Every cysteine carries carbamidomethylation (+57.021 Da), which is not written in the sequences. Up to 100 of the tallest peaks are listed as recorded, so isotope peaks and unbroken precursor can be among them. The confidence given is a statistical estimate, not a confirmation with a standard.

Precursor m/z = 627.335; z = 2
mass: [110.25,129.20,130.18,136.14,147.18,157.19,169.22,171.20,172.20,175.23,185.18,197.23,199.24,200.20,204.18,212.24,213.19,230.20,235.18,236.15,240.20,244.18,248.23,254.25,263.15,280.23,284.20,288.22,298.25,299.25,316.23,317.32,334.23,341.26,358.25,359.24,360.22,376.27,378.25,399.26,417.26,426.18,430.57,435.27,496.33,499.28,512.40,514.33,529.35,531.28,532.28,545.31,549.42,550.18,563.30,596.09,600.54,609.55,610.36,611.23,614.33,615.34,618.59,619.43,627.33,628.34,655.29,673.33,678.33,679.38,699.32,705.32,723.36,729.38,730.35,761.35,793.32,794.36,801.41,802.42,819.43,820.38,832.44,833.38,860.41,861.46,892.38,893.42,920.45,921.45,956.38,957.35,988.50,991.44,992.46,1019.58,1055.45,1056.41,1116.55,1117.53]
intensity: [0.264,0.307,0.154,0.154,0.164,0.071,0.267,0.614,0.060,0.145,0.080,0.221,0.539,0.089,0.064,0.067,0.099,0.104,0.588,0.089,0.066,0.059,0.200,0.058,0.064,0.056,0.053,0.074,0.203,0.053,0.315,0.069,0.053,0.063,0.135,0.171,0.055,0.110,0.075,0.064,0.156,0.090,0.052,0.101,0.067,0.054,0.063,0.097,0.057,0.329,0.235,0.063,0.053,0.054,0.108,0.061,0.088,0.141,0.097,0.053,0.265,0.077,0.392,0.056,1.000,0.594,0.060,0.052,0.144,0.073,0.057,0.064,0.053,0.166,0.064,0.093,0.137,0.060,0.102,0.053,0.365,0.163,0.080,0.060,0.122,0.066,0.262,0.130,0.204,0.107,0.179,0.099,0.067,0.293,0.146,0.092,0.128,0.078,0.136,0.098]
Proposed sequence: HPVTPW(kyn)GVQTK (prob. 0.90)
PTMs: oxidation to kynurenine on W6; Theoretical neutral mass: 1252.6564 Da; Explained intensity: 28%; Backbone bonds with an ion: 7 of 10; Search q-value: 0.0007; Precursor neutral mass: 1252.655 Da; Order taken from the database: P5-V8
Assignments:
mz,ion
147.18,y1
235.18,b2
248.23,y2
316.23,b3-H2O
334.23,b3
376.27,y3
417.26,b4-H2O
435.27,b4
514.33,y5-H2O or b5-H2O
532.28,y5 or b5
618.59,parent-H2O++
761.35,b7-H2O
801.41,y7-H2O
819.43,y7
820.38,y7 isotope
860.41,b8-H2O
861.46,b8-H2O isotope
920.45,y8
921.45,y8 isotope
988.50,b9-H2O
1019.58,y9
1116.55,y10
1117.53,y10 isotope

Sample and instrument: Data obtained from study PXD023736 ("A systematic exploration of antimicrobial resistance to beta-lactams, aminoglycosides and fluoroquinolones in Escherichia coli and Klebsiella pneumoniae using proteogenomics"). The sample was prepared from Escherichia coli. Digestion protease: trypsin. These are HCD spectra acquired on Orbitrap Fusion Lumos. Fragment m/z values are accurate only to about 0.5.